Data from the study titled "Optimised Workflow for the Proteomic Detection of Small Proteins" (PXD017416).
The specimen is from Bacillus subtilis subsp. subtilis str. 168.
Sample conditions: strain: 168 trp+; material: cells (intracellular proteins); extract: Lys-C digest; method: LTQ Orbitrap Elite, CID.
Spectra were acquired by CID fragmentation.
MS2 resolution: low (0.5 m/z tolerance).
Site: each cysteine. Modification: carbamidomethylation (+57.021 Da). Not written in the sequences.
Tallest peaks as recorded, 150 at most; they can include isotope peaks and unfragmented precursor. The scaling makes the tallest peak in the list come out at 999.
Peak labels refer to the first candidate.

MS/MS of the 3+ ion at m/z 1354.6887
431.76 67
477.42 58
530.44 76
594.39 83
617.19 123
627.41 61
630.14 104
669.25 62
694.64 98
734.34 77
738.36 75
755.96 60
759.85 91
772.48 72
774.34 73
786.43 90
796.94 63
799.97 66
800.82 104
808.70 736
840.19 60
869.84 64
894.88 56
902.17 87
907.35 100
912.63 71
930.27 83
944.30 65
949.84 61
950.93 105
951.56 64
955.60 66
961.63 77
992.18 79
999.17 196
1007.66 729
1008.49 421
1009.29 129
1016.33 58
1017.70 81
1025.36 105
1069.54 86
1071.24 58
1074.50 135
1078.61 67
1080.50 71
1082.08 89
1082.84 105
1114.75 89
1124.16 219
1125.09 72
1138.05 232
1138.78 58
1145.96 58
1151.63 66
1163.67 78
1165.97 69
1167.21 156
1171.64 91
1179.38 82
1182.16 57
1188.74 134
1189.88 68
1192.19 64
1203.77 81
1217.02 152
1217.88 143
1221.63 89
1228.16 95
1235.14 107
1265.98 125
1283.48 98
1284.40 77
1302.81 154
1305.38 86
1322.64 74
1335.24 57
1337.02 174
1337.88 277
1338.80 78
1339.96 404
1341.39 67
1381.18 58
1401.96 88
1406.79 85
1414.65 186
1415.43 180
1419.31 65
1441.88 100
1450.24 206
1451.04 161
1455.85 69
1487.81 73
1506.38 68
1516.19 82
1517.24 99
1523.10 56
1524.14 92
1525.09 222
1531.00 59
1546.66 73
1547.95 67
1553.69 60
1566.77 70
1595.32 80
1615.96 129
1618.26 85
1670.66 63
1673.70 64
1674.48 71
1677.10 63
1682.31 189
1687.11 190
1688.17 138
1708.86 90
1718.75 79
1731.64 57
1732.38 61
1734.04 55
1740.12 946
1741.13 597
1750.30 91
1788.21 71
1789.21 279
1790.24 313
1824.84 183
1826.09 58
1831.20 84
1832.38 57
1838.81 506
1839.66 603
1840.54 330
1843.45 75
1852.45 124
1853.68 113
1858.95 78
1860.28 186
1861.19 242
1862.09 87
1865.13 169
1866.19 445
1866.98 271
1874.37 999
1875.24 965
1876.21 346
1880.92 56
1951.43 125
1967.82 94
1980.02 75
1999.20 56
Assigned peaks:
1874.37 b35++
1740.12 b32++
808.70 b14++
1838.81 b34++
1138.05 b20++
1450.24 b27++
1687.11 y17+
1682.31 b31++
1414.65 b26++
1217.02 b22++
1688.17 y17+ isotope
1188.74 b21++
1265.98 b23++
950.93 y19++ or b17++
630.14 b11++
694.64 b12++
1524.14 b28++
1618.26 b30++
594.39 b10++
1163.67 y11+
530.44 b9++
1322.64 b24++
1566.77 y30++
Assignment: NTMTRRAVEQAELN[Deamidated]GLNDFLTGPNAIAFSTEDVVAPAK, 0.75; alternatively NTMTRRAVEQ[Deamidated]AELNGLNDFLTGPNAIAFSTEDVVAPAK, 0.05
These differ only in where the modification sits.
Measured neutral mass: 4061.044 Da